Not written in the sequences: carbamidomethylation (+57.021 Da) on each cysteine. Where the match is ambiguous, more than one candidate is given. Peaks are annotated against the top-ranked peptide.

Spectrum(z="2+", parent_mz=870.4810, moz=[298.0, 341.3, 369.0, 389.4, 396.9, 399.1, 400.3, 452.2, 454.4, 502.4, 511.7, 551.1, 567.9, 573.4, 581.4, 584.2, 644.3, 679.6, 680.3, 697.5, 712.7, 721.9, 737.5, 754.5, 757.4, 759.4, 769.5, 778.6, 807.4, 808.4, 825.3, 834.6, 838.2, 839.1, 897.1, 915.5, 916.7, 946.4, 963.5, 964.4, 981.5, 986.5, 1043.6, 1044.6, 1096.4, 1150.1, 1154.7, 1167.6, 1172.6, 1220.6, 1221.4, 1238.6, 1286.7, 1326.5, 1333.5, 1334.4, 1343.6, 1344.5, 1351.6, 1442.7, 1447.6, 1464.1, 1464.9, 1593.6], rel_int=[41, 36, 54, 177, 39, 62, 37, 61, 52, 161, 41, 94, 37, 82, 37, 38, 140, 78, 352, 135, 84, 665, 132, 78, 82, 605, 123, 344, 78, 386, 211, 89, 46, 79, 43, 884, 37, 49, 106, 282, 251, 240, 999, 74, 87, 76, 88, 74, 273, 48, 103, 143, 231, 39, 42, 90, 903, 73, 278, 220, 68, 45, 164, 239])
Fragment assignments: 502.4 (y4); 573.4 (y5); 644.3 (y6); 759.4 (y7); 915.5 (y9); 986.5 (y10); 1043.6 (y11); 1172.6 (y12); 1286.7 (y13); 1343.6 (y14); 1442.7 (y15); 721.9 (y15 2+); 778.6 (y16 2+); 454.4 (b5); 697.5 (b7); 754.5 (b8); 825.3 (b9); 981.5 (b11); 1096.4 (b12); 1167.6 (b13); 1238.6 (b14); 1351.6 (b15); 1464.9 (b16); 1154.7 (y12-H2O); 769.5 (y16-H2O 2+); 680.3 (b7-NH3); 807.4 (b9-H2O); 808.4 (b9-NH3); 963.5 (b11-H2O); 964.4 (b11-NH3); 1220.6 (b14-H2O); 916.7 (y9 iso1); 1044.6 (y11 iso1); 1344.5 (y14 iso1)
Leading candidate: ALIVGNEGAGVDAALLEK
Estimated probability: 99%
Protein match: 23S rRNA (guanosine(2553)-2'-O)-methyltransferase RlmP (rlmP, P94538) | Position in protein: 200-217 | Organism: Bacillus subtilis | Peptide ends: one end was not made by the enzyme | Residues whose order the peaks leave open: A1-L2, G10-V11, E17-K18

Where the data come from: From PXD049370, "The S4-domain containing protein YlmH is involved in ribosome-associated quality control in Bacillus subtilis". The sample was obtained from Bacillus subtilis subsp. subtilis str. 168. Conditions of this sample: strain: 168; material: cells; medium: LB; extract: anti-FLAG affinity pull-down, in-gel tryptic digest. The proteins were cleaved with trypsin. The peptides were measured on Q Exactive Plus. Low-resolution MS/MS; allow 0.5 m/z on fragment masses.